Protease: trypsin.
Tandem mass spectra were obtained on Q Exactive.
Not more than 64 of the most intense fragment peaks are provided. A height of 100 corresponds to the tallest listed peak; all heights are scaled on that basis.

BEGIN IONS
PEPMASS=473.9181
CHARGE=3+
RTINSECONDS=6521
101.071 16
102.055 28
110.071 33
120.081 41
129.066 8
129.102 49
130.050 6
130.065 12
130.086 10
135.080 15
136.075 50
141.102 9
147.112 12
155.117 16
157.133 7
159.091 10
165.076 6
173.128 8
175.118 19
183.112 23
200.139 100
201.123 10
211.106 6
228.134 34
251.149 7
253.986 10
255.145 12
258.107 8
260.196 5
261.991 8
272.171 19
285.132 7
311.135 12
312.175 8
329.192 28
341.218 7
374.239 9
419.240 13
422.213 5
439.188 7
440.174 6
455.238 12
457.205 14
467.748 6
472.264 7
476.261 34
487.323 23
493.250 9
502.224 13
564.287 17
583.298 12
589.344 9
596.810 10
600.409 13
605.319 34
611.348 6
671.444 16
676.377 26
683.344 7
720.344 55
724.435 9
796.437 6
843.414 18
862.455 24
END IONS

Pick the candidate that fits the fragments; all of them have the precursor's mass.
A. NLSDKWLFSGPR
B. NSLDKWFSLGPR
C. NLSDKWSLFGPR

Candidate C, NLSDKWSLFGPR.

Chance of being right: 0.99
Explained peaks: [(175.118, "y1+"), (272.171, "y2+"), (329.192, "y3+"), (476.261, "y4+"), (589.344, "y5+"), (676.377, "y6+"), (862.455, "y7+"), (596.810, "y10++"), (228.134, "b2+"), (255.145, "y2-NH3+"), (211.106, "b2-NH3+"), (200.139, "a2+"), (120.081, "immonium F"), (159.091, "immonium W")]
Likely also present: QAQEYEALLNIK, charge 3, m/z 473.92; its peaks: y1+ 147.112, y2+ 260.196, y3+ 374.239, b4+ 457.205, y4+ 487.323, y5+ 600.409, y6+ 671.444